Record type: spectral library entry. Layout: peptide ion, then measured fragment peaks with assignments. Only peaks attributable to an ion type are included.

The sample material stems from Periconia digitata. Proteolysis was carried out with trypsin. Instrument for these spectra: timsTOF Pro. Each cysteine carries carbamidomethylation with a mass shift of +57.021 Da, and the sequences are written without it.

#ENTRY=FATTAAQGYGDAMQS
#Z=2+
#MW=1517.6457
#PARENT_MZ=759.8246
260.11/0.08 [int(MQ)]
545.27/0.14 [b6-H2O]
563.27/0.36 [b6]
673.33/0.12 [b7-H2O]
691.33/0.25 [b7]
748.36/0.42 [b8]
771.29/0.14 [y7]
828.30/0.34 [y8]
894.39/0.10 [b9-NH3]
911.42/0.22 [b9]
939.35/0.12 [y9-NH3]
956.39/0.33 [y9]
1027.43/0.27 [y10]
1154.50/1.00 [b12]
1285.54/0.11 [b13]
1413.60/0.17 [b14]
Certainty: confident